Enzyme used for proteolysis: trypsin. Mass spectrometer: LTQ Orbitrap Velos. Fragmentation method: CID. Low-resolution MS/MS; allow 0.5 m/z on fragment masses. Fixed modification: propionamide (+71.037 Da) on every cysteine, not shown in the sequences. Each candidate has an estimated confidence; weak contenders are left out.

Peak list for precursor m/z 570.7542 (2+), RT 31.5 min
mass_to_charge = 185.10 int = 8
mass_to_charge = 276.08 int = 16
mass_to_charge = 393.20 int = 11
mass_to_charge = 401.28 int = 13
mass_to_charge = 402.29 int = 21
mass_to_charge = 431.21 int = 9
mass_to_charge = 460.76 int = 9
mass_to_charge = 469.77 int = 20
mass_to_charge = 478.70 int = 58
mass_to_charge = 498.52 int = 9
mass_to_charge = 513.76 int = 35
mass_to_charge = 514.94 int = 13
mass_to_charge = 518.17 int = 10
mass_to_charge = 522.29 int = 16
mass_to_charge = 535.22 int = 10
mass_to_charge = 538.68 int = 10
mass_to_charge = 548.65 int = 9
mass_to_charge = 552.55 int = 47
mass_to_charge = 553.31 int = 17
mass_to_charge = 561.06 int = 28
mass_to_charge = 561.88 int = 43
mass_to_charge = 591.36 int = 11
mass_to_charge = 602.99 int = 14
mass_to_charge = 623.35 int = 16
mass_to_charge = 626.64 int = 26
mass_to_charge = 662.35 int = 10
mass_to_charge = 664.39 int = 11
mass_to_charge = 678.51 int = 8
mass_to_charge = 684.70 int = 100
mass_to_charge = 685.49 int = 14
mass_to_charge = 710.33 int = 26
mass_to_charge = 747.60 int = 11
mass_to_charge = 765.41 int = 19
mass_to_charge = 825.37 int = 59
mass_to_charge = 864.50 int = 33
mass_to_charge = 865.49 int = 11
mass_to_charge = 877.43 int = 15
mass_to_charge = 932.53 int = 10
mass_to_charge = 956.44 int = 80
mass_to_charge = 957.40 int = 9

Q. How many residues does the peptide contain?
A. 10 amino acid residues.

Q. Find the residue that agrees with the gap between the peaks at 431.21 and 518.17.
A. The observed gap, 86.96, agrees with the residue mass of serine (S), 87.03.

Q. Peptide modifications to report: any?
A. The answer is no.

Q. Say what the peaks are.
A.
393.20  y3+
522.29  y4+
623.35  y5+
710.33  y6+
825.37  y7+
956.44  y8+
478.70  y8++
535.22  y9++
185.10  b2+
431.21  b4+
518.17  b5+
591.36  a6+
561.88  p-H2O++
957.40  y8+ isotope

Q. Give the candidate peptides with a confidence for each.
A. ALMDSTEMSR
Match probability: 99%

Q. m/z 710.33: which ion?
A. Ion y6+ is the peak at m/z 710.33: the last 6 residues (STEMSR), charge 1+.

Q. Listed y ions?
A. y3, y4, y5, y6, y7, y8 and y9.